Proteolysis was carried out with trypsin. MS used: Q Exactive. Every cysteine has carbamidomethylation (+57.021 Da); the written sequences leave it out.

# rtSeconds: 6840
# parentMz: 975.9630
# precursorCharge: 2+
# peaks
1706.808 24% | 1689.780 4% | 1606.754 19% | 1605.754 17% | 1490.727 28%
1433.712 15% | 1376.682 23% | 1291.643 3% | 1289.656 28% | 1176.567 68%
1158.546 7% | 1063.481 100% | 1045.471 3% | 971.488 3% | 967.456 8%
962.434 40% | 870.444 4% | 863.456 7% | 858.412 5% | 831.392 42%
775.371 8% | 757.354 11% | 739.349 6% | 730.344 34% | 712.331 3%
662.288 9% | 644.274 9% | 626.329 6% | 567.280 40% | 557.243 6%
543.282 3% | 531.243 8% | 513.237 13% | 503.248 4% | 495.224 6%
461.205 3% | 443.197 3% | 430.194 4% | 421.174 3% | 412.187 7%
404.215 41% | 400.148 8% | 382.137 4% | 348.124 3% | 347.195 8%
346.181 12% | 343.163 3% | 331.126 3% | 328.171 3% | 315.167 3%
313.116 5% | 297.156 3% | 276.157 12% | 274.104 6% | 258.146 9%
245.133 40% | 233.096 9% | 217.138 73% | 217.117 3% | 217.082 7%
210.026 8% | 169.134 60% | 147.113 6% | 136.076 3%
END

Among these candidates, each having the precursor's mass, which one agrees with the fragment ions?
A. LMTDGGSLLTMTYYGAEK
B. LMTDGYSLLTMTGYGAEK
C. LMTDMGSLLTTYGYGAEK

Final answer: A, LMTDGGSLLTMTYYGAEK. For the b and y ions, the match counts are 21 for A, 12 for B and 12 for C.

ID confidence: 0.99
Peak identities:
136.08  immonium Y
147.11  y1
217.08  int. TD
217.14  a2
233.10  int. MT
245.13  b2
258.15  y2-H2O
274.10  int. TDG
276.16  y2
315.17  int. GGSL
328.17  b3-H2O
331.13  int. TDGG
346.18  b3
347.20  y3
348.12  int. MTD
404.22  y4
421.17  int. YGAE
443.20  b4-H2O
461.21  b4
557.24  b6-H2O
567.28  y5
644.27  b7-H2O
662.29  b7
712.33  y6-H2O
730.34  y6
757.35  b8-H2O
775.37  b8
831.39  y7
870.44  b9-H2O
962.43  y8
967.46  parent-NH3²⁺
971.49  b10-H2O
1045.47  y9-H2O
1063.48  y9
1158.55  y10-H2O
1176.57  y10
1289.66  y11
1376.68  y12
1433.71  y13
1490.73  y14
1605.75  y15
1606.75  y15 13C
1689.78  y16-NH3
1706.81  y16